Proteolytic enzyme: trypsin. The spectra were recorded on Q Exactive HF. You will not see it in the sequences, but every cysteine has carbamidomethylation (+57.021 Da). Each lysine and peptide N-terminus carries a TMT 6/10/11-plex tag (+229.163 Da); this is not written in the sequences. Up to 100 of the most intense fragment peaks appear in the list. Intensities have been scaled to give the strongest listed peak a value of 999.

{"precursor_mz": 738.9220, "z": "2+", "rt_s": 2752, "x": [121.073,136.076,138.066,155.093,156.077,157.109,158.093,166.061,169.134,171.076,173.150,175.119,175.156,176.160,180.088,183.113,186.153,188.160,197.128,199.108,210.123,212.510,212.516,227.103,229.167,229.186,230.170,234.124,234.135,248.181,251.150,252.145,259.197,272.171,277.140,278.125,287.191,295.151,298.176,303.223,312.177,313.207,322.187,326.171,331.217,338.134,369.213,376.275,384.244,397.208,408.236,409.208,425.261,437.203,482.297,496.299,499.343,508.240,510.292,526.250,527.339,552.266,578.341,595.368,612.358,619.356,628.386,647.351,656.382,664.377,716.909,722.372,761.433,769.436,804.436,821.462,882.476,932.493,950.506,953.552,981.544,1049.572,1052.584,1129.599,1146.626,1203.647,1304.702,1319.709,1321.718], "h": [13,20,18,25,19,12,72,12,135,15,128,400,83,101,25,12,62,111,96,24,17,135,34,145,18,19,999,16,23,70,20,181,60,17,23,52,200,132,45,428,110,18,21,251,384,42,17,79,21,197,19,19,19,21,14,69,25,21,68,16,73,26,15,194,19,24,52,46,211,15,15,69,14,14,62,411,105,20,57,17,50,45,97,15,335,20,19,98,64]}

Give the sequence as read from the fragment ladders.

Precursor m/z 738.9220, charge 2+, neutral mass 1475.829 Da.

With water plus a proton (19.018) as the starting point, the y ladder from the C-terminus reads:
y1 175.119: +156.101 = R
y2 312.177: +137.058 = H
y3 425.261: +113.084 = L/I
y4 496.299: +71.038 = A
y5 595.368: +99.069 = V
y7 821.462: +226.094 = a gap that may be E + P (this step gives no order)
y8 950.506: +129.044 = E
y9 1049.572: +99.066 = V
y10 1146.626: +97.054 = P
Last y ion to whole peptide (MH+): 330.21 = T with the terminal +229.16

From a start of one proton (1.007), the b ions read from the N-terminal end:
b1 331.217: +330.210 = T with the terminal +229.16
b3 527.339: +196.122 = a gap that may be P + V (this step gives no order)
b4 656.382: +129.043 = E
b6 882.476: +226.094 = a gap that may be E + P (this step gives no order)
b7 981.544: +99.068 = V
b8 1052.584: +71.040 = A
Going from the last b ion to the whole peptide (MH+ minus water): 406.24 = a gap that this step does not resolve

Putting the steps together: TPVE[226.094 Da]VALHR. This is not a full sequence. Leu and Ile weigh the same, so both are written L.

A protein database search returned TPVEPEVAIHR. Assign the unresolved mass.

Gap 226.094 -> PE (226.095)
Calculated mass 1475.830 Da; observed 1475.829 Da.

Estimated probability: 0.99
Assignments: 157.11 [y1-H2O] | 158.09 [y1-NH3] | 169.13 [int PV-CO] | 175.12 [y1] | 197.13 [int PV] | 199.11 [int EP-CO] | 227.10 [int EP] | 230.17 [tag ion] | 251.15 [int IH] | 295.15 [y2-NH3] | 303.22 [a1] | 312.18 [y2] | 322.19 [int AIH] | 326.17 [int PVE] | 331.22 [b1] | 397.21 [int PEVA] | 408.24 [y3-NH3] | 425.26 [y3] | 496.30 [y4] | 499.34 [a3] | 510.29 [int PEVAI] | 527.34 [b3] | 552.27 [int PVEPE] | 578.34 [y5-NH3] | 595.37 [y5] | 628.39 [a4] | 647.35 [int PEVAIH] | 656.38 [b4] | 804.44 [y7-NH3] | 821.46 [y7] | 882.48 [b6] | 932.49 [y8-H2O] | 950.51 [y8] | 953.55 [a7] | 981.54 [b7] | 1049.57 [y9] | 1052.58 [b8] | 1129.60 [y10-NH3] | 1146.63 [y10]